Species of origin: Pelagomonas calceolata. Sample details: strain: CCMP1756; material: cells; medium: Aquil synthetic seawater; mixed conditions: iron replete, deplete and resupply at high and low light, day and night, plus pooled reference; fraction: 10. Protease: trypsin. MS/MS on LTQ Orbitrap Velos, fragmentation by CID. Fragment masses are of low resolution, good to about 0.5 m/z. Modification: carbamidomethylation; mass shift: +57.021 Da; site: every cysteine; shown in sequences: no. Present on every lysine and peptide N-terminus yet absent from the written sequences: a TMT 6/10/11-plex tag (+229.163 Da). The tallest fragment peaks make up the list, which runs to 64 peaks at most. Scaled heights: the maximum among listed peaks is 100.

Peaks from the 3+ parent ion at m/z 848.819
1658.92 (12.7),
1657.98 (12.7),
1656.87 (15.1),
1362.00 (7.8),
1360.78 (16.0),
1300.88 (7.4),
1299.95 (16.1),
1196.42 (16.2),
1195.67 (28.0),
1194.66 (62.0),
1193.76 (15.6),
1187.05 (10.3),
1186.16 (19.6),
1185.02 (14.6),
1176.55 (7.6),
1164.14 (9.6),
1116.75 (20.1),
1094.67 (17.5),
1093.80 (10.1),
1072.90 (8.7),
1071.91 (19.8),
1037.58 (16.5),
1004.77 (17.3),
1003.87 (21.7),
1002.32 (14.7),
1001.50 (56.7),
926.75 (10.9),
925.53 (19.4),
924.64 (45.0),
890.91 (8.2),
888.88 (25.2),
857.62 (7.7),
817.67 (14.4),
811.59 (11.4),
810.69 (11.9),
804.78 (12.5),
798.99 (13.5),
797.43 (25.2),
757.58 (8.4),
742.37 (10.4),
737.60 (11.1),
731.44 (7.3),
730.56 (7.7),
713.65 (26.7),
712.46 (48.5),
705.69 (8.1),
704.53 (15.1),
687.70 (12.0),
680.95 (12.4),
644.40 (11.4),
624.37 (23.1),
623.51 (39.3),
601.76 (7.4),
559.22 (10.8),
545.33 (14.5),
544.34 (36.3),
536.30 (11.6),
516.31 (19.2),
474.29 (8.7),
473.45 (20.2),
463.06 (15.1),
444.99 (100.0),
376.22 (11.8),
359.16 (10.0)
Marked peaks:
ion	m/z
y4	704.53
y5 +I	817.67
y6 +A	888.88
y6++	444.99
y7 +D	1003.87
y8 +I	1116.75
y8++	559.22
y9++ +E	623.51
y10 +D	1360.78
y10++	680.95
y11++ +I	737.60
y16++	1001.50
y18++ +NA	1093.80
b1 +E	359.16
b2 +N	473.45
b3 +A	544.34
b5 +PA	712.46
b7 +IV	924.64
b7++	463.06
b8 +F	1071.91
b9 +I	1185.02
b10 +D	1299.95
b13 +EID	1656.87
b18++	1186.16
a3	516.31
b2 iso1	474.29
b3 iso1	545.33
y4 iso1	705.69
b5 iso1	713.65
b7 iso1	925.53
y7 iso1	1004.77
b8 iso1	1072.90
b10 iso1	1300.88
b13 iso1	1657.98
Potential peptides:
#1 ENAPAIVFIDEIDAIATKR (prob. 99%)
Calculated mass: 2543.4365 Da | Intensity explained: 64% | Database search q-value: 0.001 | Neutral mass: 2543.435 Da | Stretches of unproven order: P4-A5, I6-V7, A16-K18